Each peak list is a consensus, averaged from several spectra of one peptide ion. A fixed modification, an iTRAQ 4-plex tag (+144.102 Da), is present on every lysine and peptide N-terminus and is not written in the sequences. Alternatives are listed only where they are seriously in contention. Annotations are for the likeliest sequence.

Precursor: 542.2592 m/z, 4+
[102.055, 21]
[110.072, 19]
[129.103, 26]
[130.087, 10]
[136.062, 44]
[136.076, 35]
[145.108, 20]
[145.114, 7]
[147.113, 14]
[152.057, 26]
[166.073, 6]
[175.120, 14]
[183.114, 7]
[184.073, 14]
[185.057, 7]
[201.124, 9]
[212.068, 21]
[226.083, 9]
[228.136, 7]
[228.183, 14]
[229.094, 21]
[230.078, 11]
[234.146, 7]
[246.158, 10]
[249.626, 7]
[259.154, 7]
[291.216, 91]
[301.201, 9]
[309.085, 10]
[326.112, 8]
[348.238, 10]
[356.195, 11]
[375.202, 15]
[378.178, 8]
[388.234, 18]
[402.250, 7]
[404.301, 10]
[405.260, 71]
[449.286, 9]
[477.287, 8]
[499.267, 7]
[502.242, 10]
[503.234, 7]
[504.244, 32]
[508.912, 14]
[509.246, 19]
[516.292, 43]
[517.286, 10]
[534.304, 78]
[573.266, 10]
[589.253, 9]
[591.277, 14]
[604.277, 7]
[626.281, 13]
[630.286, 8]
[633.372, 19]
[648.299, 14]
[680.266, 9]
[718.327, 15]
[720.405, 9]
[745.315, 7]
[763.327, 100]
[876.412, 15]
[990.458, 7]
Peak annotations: 291.216 = y_1 +K; 405.260 = y_2 +N; 534.304 = y_3 +E; 633.372 = y_4 +V; 720.405 = y_5 +S; 246.158 = b_1 +T; 375.202 = b_2 +E; 504.244 = b_3 +E; 591.277 = b_4 +S; 648.299 = b_5 +G; 763.327 = b_6 +D; 876.412 = b_7 +L; 990.458 = b_8 +N; 388.234 = y_2-NH3; 516.292 = y_3-H2O; 573.266 = b_4-H2O; 630.286 = b_5-H2O; 745.315 = b_6-H2O; 228.136 = internal LN; 229.094 = internal NN; 102.055 = immonium E; 145.108 = cleaved tag
Likeliest peptide: TEESGDLNNNNNSVENK (firm)
Chemical formula: C80[13C]6H140N26[15N]2O37
Share of listed intensity explained: 54%
Backbone bonds with an ion: 13 of 16

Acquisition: The sample was sourced from Plasmodium falciparum. Fragmentation was done with HCD.